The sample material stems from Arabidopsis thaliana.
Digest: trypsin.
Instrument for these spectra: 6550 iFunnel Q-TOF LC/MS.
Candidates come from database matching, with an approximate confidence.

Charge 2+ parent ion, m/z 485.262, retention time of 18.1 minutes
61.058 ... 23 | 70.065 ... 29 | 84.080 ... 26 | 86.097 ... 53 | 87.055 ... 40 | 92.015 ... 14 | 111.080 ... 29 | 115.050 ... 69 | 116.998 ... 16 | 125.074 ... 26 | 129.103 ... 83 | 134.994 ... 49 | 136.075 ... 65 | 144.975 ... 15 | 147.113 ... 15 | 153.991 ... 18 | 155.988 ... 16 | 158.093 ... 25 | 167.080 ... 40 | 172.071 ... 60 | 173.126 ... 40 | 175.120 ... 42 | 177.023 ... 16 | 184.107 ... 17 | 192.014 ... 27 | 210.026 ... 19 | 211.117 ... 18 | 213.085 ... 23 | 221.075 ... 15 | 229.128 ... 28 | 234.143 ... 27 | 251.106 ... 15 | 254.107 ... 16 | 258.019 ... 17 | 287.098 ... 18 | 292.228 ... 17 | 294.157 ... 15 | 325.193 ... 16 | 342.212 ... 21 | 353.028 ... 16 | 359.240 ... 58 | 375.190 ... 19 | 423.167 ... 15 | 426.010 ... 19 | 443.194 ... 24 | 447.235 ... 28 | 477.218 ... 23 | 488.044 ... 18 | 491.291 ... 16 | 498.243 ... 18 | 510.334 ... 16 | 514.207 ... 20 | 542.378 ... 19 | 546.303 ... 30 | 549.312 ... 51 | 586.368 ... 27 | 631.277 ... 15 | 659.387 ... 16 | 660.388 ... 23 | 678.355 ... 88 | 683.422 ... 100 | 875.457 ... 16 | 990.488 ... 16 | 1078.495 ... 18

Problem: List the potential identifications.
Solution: GGGDPNILAR, very high, 99%

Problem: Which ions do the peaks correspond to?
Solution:
- 683.422: y(6)
- 115.050: b(2)
- 172.071: b(3)
- 359.240: y(3)
- 86.097: imm. L/I
- 175.120: y(1)
- 87.055: a(2)
- 70.065: imm. P
- 229.128: y(2)-NH3
- 586.368: y(5)
- 158.093: y(1)-NH3
- 342.212: y(6) 2+
- 287.098: b(4)

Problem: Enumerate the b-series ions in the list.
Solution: b2, b3 and b4.